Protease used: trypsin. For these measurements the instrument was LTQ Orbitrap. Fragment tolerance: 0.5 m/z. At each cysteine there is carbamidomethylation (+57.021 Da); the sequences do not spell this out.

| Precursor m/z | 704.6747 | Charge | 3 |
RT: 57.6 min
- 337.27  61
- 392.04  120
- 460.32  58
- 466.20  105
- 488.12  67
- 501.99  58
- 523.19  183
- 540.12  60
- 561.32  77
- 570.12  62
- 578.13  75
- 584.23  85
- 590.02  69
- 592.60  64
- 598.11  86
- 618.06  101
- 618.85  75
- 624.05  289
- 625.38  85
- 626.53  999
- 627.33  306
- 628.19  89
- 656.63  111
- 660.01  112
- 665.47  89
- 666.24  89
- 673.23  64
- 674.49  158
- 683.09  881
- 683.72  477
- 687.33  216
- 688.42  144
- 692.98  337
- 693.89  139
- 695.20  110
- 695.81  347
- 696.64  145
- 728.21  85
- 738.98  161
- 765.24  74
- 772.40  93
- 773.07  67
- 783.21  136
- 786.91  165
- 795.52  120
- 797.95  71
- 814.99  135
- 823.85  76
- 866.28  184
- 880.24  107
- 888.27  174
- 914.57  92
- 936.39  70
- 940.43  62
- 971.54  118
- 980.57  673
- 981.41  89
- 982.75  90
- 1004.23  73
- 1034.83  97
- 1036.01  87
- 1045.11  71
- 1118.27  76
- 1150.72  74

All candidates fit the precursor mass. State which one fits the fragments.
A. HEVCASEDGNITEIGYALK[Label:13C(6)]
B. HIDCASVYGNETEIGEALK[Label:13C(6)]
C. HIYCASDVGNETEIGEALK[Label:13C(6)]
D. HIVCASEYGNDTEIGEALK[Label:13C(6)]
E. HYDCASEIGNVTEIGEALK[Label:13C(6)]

Choice B (HIDCASVYGNETEIGEALK[Label:13C(6)]). Number of matched b and y ions: 4 for A, 17 for B, 14 for C, 13 for D and 14 for E.

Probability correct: 0.99
Annotated peaks: y3 = 337.27 | y4 = 466.20 | y5 = 523.19 | y8 = 866.28 | y11^2+ = 584.23 | b7 = 783.21 | b7^2+ = 392.04 | b9^2+ = 501.99 | b11^2+ = 624.05 | b12^2+ = 674.49 | b13^2+ = 738.98 | b14^2+ = 795.52 | b15^2+ = 823.85 | b16^2+ = 888.27 | b18^2+ = 980.57 | b6-H2O = 666.24 | b15-H2O^2+ = 814.99 | b18-H2O^2+ = 971.54 | y12^2+ or b12-H2O^2+ = 665.47